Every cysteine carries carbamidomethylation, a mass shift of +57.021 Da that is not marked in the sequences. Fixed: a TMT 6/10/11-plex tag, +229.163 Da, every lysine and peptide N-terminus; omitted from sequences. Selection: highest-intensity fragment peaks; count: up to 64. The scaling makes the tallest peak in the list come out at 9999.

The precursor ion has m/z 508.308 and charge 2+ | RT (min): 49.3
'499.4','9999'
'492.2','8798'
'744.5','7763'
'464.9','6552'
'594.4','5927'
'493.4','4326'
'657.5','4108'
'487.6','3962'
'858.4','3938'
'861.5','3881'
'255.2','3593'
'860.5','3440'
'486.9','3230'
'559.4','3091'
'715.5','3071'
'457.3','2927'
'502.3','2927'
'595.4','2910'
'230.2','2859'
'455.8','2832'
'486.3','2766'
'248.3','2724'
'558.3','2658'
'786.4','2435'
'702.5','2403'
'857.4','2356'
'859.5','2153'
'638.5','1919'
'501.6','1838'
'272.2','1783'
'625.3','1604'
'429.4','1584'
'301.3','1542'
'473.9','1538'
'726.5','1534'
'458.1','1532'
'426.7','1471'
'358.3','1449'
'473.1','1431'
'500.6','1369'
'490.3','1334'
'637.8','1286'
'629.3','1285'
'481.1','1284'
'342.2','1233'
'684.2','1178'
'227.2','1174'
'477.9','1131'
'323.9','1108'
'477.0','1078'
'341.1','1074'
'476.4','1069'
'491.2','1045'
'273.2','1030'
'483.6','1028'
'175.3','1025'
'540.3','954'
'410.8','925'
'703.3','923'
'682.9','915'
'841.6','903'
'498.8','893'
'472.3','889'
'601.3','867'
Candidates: {"AGVTVSPR": "99%"}
Monoisotopic mass: 1014.6025 Da
Explained intensity: 31%
Bond coverage: 6 of 7
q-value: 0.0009
Protein match: EF-hand domain-containing protein (PAPYR_9793, A0ABQ8U7M8)
Residues: 120-127
Organism: Paratrimastix pyriformis
Residues whose order the peaks leave open: G2-V3
Ion assignments: 175.3 y1; 272.2 y2; 559.4 y5; 715.5 y7; 301.3 b1; 457.3 b3; 558.3 b4; 657.5 b5; 744.5 b6; 255.2 y2-NH3; 342.2 y3-NH3; 540.3 b4-H2O; 726.5 b6-H2O; 429.4 a3; 358.3 b2 or y7 2+; 499.4 precursor-H2O 2+

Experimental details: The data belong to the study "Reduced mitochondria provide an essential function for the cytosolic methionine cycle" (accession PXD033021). Organism(s): Paratrimastix pyriformis. Proteins were proteolysed with trypsin. Fragmentation: CID; instrument: Orbitrap Fusion. Expect fragment mass errors of up to 0.5 m/z.